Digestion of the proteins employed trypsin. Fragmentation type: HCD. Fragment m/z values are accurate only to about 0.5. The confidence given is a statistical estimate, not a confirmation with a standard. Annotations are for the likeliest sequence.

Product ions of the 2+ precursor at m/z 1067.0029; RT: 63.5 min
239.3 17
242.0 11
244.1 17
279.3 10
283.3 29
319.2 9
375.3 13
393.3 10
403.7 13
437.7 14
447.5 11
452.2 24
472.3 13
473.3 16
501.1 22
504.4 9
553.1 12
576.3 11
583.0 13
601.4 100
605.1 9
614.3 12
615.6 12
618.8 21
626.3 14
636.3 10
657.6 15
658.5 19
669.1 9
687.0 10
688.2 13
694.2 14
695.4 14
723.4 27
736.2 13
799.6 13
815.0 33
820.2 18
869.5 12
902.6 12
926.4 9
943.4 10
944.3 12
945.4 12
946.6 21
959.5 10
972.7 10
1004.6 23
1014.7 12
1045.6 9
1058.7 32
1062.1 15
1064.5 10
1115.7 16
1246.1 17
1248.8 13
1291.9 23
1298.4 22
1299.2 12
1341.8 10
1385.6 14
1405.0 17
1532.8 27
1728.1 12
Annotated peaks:
319.2 y_3 +N[+0.9840]GK
447.5 y_4 +Q
504.4 y_5 +G
601.4 y_6 +P
972.7 y_9 +EIE
1248.8 y_11 +EF
946.6 y_17^2
657.6 b_6
1014.7 b_9 +EVE
1532.8 b_13
1385.6 b_12-18
Leading candidate: KLNEGDEVEFEIEPGQN[+0.9840]GK [0.75]; anything else [0.25]
Precursor neutral mass: 2131.991 Da